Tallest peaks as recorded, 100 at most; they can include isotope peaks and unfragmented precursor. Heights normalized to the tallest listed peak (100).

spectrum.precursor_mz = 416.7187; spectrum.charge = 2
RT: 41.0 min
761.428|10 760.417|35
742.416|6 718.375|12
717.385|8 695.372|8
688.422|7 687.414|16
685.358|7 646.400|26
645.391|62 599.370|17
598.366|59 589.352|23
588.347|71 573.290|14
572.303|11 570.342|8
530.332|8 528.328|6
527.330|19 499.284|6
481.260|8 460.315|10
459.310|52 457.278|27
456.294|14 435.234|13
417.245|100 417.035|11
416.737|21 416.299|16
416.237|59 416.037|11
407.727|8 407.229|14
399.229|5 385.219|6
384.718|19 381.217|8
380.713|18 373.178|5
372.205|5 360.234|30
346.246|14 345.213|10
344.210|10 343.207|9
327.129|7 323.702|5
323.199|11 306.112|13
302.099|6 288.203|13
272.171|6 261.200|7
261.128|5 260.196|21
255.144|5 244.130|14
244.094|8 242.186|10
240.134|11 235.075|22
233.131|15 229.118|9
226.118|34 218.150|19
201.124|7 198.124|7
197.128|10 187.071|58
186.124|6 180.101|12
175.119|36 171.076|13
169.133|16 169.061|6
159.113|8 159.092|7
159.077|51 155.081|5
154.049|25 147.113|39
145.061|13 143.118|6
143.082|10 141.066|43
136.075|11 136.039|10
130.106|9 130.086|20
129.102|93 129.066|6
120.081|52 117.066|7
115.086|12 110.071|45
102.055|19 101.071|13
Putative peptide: SM[Oxidation]AALAPR [good, 90%]
PTMs: oxidation on M2
Chemical formula: C34H61N11O11S
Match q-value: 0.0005
Peak labels:
598.366	y6
175.119	y1
235.075	b2
527.330	y5
599.370	y6 isotope
456.294	y4
171.076	b2-64
306.112	b3
343.207	y3
272.171	y2
255.144	y2-17

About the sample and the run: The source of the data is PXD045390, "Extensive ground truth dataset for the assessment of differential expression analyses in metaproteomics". Proteolytic enzyme: trypsin. Peptides were fragmented with HCD and the spectra were recorded on Orbitrap Exploris 480.